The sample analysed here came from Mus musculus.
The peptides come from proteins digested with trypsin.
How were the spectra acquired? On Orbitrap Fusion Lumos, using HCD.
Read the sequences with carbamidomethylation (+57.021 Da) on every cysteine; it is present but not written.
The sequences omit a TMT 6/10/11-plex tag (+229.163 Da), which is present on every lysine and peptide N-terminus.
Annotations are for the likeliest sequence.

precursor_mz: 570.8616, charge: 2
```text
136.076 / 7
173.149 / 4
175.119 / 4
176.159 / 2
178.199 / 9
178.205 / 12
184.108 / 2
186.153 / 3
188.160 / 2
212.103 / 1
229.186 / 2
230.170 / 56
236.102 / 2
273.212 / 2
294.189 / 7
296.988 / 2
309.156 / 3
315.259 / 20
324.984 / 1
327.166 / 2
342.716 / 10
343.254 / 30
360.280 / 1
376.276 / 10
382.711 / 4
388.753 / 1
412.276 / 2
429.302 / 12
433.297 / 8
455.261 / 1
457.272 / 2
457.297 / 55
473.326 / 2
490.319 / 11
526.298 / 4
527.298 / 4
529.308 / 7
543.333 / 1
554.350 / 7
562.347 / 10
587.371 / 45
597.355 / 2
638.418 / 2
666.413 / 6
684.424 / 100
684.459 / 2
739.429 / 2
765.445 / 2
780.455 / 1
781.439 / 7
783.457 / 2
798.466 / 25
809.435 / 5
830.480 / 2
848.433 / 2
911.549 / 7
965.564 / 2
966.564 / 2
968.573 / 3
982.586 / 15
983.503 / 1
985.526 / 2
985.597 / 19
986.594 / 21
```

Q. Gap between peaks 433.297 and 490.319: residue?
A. Subtraction gives 57.022, which matches the residue mass of glycine (G) (57.021).

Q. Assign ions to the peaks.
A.
184.108 int NP-CO
212.103 int NP
230.170 intact tag
294.189 y4²⁺
309.156 int NPP
315.259 a1
342.716 y5²⁺
343.254 b1
376.276 y1
429.302 a2
433.297 y2
457.297 b2
490.319 y3
554.350 b3
562.347 parent-NH3²⁺
587.371 y4
684.424 y5
765.445 b6
781.439 y6-NH3
798.466 y6

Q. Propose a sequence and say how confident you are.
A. LNPPGGK (confident, 99%)

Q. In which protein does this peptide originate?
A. Jupiter microtubule associated homolog 2 (Jpt2, Q6PGH2), residues 84 to 90; it is shared, with other genes numbering 2.